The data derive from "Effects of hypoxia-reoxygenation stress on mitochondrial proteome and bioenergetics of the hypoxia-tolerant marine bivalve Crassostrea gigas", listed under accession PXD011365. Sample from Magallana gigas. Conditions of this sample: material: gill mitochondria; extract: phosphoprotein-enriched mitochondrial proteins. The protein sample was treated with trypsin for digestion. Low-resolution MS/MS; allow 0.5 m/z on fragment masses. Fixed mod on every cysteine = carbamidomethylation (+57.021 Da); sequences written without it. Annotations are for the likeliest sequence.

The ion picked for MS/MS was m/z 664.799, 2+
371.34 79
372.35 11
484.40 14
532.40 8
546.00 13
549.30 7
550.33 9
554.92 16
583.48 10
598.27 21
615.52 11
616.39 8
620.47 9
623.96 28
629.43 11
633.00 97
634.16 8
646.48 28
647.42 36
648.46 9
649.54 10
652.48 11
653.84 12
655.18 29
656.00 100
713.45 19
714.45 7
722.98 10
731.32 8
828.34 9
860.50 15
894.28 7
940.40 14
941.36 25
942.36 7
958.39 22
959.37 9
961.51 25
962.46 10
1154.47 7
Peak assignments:
* 371.34 = y3 +PVR
* 484.40 = y4 +L
* 713.45 = y6 +DN
* 860.50 = y7 +M[+15.9949]
* 961.51 = y8 +T
* 554.92 = y9(2+) +M[+15.9949]
* 583.48 = y10(2+) +G
* 731.32 = b6
* 958.39 = b8 +NL
* 1154.47 = b10 +PV
* 546.00 = y9-H2O(2+)
* 828.34 = b7-NH3
* 940.40 = b8-H2O
* 941.36 = b8-NH3
* 598.27 = b5-H2O or y5
* 656.00 = p-H2O(2+)
* 372.35 = y3 iso1
* 714.45 = y6 iso1
* 942.36 = b8-NH3 iso1
* 959.37 = b8 iso1
* 962.46 = y8 iso1
Proposed peptide: YGM[+15.9949]TM[+15.9949]DNLPVR
P(correct): 99%
Modified residues: oxidation on M3 and oxidation on M5
Chemical formula: C55H89N15O19S2
Monoisotopic mass: 1327.5901 Da
Intensity explained: 56%
Backbone bonds with an ion: 9 of 10
Observed mass: 1327.583 Da
Residues the ladder does not order: P9-V10